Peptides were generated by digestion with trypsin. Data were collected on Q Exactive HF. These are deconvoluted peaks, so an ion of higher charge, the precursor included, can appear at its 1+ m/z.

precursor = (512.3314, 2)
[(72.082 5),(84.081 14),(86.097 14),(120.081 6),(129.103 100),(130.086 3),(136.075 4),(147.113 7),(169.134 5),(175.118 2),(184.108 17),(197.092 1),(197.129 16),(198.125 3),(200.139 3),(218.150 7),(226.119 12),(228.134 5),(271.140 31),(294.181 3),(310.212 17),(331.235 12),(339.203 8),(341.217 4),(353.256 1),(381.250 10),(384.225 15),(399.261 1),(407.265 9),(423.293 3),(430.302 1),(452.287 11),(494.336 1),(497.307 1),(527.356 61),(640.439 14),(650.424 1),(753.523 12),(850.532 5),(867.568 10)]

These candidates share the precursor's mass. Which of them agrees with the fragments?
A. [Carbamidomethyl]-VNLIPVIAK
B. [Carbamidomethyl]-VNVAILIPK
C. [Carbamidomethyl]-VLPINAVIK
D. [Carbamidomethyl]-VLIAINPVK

Choice A ([Carbamidomethyl]-VNLIPVIAK).

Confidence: strong, 90%
Peak identities:
72.082,immonium V
84.081,immonium K-NH3
86.097,immonium L/I
129.103,a1
130.086,y1-NH3
147.113,y1
169.134,internal PV-CO
197.129,internal PV
200.139,y2-H2O
218.150,y2
228.134,internal NL
271.140,b2
310.212,internal IPV
331.235,y3
341.217,internal NLI
381.250,internal PVIA
384.225,b3
430.302,y4
497.307,b4
527.356,y5
640.439,y6
753.523,y7
867.568,y8